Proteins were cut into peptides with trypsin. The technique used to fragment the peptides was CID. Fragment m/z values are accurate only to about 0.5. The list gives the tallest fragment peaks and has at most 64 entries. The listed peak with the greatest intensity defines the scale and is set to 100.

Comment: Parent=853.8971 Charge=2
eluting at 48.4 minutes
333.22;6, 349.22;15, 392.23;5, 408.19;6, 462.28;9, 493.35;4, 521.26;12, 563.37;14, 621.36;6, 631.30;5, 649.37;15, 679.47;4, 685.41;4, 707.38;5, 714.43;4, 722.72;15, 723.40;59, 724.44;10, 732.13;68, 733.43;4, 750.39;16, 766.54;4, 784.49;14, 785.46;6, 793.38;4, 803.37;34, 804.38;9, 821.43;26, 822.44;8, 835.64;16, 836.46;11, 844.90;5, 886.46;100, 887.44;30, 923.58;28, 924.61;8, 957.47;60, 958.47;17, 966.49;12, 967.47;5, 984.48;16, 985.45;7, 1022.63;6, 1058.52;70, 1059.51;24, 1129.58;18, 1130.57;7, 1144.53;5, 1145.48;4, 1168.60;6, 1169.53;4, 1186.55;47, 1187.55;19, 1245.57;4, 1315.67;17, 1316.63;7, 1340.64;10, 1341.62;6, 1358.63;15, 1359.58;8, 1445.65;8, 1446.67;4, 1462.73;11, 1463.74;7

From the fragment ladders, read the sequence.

Given a precursor m/z of 853.8971 and a charge of 2+, the neutral mass equals 1705.780 Da.

Start at 19.018 (water plus a proton) and follow the y series from the C-terminus:
y? 349.22: +330.20 = an unresolved gap
y? 462.28: +113.06 = L/I
y? 563.37: +101.09 = T
y? 723.40: +160.03 = C(+57.02)
y? 886.46: +163.06 = Y
y? 957.47: +71.01 = A
y? 1058.52: +101.05 = T
y? 1129.58: +71.06 = A
y? 1186.55: +56.97 = G
y? 1315.67: +129.12 = E
y? 1462.73: +147.06 = F
How far from the last y ion to MH+? 244.06 = a gap, perhaps D + E, or F + P, or L/I + M, or M(+15.99) + P

b-ion series, N-terminus onward, starting at 1.007 (a proton):
b? 392.23: +391.22 = an unresolved gap
b? 521.26: +129.03 = E
b? 649.37: +128.11 = a gap, perhaps K/Q, or A + G
b? 750.39: +101.02 = T
b? 821.43: +71.04 = A
b? 984.48: +163.05 = Y
b? 1144.53: +160.05 = C(+57.02)
b? 1245.57: +101.04 = T
b? 1358.63: +113.06 = L/I
From the last b ion to the whole peptide (MH+ - H2O): 330.15 = an unresolved gap

Together the steps give {244.06}FEGATAYC[+57.0215]TL{330.20}, with each open stretch written as its mass. Leu and Ile weigh the same, so both are written L.

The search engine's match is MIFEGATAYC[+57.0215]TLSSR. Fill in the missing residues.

244.06 = MI (calculated 244.125)
330.20 = SSR (calculated 330.165)
Peptide mass: 1705.780 Da (calculated).

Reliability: almost certain, 99%
Peak labels: 886.46 y7, 1058.52 y9, 732.13 y13++, 957.47 y8, 723.40 y6, 1186.55 y11, 803.37 b8-H2O, 887.44 y7 isotope, 821.43 b8, 1059.51 y9 isotope, 1187.55 y11 isotope, 1129.58 y10, 958.47 y8 isotope, 1315.67 y12, 750.39 b7, 984.48 b9, 1358.63 b12, 349.22 y3, 649.37 b6, 563.37 y5, 966.49 b9-H2O, 521.26 b4, 1462.73 y13, 1340.64 b12-H2O, 724.44 y6 isotope, 804.38 b8-H2O isotope, 462.28 y4, 1359.58 b12 isotope, 822.44 b8 isotope, 1316.63 y12 isotope, 985.45 b9 isotope, 1463.74 y13 isotope, 1130.57 y10 isotope, 1168.60 y11-H2O, 1341.62 b12-H2O isotope, 621.36 a6, 1144.53 b10, 844.90 parent-H2O++, 631.30 b6-H2O, 392.23 b3, 1245.57 b11, 1145.48 b10 isotope, 493.35 a4, 793.38 a8